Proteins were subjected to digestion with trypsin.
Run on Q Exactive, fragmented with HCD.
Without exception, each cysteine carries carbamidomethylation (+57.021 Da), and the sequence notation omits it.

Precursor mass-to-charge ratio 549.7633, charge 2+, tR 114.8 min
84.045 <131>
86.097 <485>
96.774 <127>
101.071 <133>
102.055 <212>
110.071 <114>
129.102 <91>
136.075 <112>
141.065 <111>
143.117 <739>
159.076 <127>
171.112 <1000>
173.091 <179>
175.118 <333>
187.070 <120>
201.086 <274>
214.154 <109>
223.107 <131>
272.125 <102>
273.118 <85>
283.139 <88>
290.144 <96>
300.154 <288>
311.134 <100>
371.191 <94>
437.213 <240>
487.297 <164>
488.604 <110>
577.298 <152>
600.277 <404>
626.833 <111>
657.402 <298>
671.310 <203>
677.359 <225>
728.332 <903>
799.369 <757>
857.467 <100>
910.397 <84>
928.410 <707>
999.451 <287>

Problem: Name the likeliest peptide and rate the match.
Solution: VAEAGAYFDR (0.99)

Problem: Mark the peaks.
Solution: y1 at 175.118 | y2 at 290.144 | y3 at 437.213 | y4 at 600.277 | y5 at 671.310 | y6 at 728.332 | y7 at 799.369 | y8 at 928.410 | y9 at 999.451 | b2 at 171.112 | b3 at 300.154 | b4 at 371.191 | y2-NH3 at 273.118 | y8-H2O at 910.397 | a2 at 143.117 | AE-CO internal at 173.091 | AE internal at 201.086 | AEA internal at 272.125 | imm. E-H2O at 84.045 | imm. E at 102.055 | imm. Y at 136.075

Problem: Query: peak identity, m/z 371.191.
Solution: m/z 371.191 is due to b4, that is, the first 4 residues (VAEA), charge 1+.